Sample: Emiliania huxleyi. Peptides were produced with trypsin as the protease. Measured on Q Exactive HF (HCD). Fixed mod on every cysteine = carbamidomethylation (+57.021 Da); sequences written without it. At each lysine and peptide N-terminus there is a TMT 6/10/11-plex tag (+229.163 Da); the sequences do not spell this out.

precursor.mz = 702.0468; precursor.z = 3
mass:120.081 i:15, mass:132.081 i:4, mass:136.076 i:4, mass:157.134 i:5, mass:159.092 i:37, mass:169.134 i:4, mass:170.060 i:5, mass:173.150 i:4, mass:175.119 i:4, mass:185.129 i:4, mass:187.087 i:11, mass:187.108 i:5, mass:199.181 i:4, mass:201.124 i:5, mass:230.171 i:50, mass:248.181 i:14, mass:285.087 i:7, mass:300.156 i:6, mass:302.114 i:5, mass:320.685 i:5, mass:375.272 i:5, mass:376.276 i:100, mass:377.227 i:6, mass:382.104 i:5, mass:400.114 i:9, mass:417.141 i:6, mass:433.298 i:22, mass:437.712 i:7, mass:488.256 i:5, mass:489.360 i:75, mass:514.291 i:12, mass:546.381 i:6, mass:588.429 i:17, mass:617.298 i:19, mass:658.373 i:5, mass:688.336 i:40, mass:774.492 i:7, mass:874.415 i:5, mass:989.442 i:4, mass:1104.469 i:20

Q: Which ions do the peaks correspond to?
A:
int IA-28	157.13
immonium W	159.09
int IA	185.13
whole tag	230.17
int IAD	300.16
int WD	302.11
y1	376.28
int WDD	417.14
b2	488.26
y2	489.36
y3	588.43
b3	617.30
b4	688.34
y5	774.49
b5	874.42
b6	989.44
b7	1104.47

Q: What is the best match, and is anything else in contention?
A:
1. EEEAWDDLIADVLK - 0.99